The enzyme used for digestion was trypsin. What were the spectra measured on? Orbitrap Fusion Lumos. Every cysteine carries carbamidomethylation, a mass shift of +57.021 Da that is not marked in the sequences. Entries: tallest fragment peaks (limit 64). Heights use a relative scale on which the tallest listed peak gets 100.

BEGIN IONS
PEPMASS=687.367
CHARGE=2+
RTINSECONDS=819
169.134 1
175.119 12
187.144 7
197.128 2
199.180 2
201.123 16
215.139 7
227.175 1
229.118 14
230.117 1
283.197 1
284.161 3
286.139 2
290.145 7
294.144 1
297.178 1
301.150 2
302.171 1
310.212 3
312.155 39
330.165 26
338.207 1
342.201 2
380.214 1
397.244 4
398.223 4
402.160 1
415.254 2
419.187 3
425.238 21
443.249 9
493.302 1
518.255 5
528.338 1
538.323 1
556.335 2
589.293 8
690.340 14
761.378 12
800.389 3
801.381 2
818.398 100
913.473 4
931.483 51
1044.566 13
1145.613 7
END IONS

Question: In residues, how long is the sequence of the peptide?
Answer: Residues: 13.

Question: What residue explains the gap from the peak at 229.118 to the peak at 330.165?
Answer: Taking the difference yields 101.047, in agreement with threonine (T), residue mass 101.048.

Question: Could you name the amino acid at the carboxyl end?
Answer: It is arginine (R).

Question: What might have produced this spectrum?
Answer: DLTLLGATAVEDR
Estimated confidence: confident

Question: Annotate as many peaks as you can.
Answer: y1 175.119 | y2 290.145 | y3 419.187 | y4 518.255 | y5 589.293 | y6 690.340 | y7 761.378 | y8 818.398 | y9 931.483 | y10 1044.566 | y11 1145.613 | b2 229.118 | b3 330.165 | b4 443.249 | b5 556.335 | y3-NH3 402.160 | y8-H2O 800.389 | y9-H2O 913.473 | b3-H2O 312.155 | b4-H2O 425.238 | b5-H2O 538.323 | a2 201.123 | a3 302.171 | a4 415.254 | a5 528.338 | internal-LT-CO 187.144 | internal-LT-H2O 197.128 | internal-LL-CO 199.180 | internal-LT 215.139 | internal-LL 227.175 | internal-GATA 301.150